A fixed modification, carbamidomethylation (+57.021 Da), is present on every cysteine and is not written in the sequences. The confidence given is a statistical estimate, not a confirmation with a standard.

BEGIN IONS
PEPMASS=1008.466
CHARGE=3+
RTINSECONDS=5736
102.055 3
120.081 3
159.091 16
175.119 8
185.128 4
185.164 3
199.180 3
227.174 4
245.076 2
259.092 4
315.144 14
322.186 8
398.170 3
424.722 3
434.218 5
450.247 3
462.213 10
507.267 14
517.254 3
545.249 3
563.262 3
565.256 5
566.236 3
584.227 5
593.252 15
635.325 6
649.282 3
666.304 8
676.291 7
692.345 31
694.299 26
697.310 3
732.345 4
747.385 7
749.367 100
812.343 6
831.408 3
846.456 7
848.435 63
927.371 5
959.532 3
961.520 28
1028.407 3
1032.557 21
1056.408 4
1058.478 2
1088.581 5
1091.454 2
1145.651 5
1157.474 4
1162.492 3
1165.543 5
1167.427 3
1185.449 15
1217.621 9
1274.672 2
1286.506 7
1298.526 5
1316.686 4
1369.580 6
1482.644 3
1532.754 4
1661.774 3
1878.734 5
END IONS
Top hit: GAWFMTPDGQADLDDEELAIVGGQGQFR - 99%
PTMs: none | Cleavages seen: 18 of 27 | Protein: Dirigent protein (AXG93_777s1060, A0A176VNV7) | Location: 173-200 | Measured neutral mass: 3022.376 Da | Residues the ladder does not order: G1-W3, P7-Q10, D12-E16
Assigned peaks:
y7 749.367
y8 848.435
y6 692.345
y9 961.520
b6 694.299
y10 1032.557
immonium W 159.091
b5 593.252
y4 507.267
b3 315.144
b4 462.213
a6 666.304
y1 175.119
y2 322.186
b6-H2O 676.291
y5 635.325
internal-PDGQAD 584.227
y11 1145.651
a5 565.256
a4 434.218
y22++ 1165.543
b17 1878.734
internal-LA 185.128
internal-EE 259.092
y7-NH3 732.345
immonium E 102.055
b11 1162.492
y8++ 424.722
y8-NH3 831.408
immonium F 120.081
y3 450.247
b10 1091.454
internal-DE 245.076
y12 1274.672

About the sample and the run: Organism: Marchantia polymorpha. The sample: run type: fraction series; material: thallus with rhizoids; pooled conditions: Tak-1, Tak-2, Mpfer-1, Mpmri-1; extract: strong cation exchange fractionation; fraction: SCX fraction 7. The peptides come from proteins digested with trypsin. The fragmentation method was HCD, and the measurements were made on Q Exactive Plus.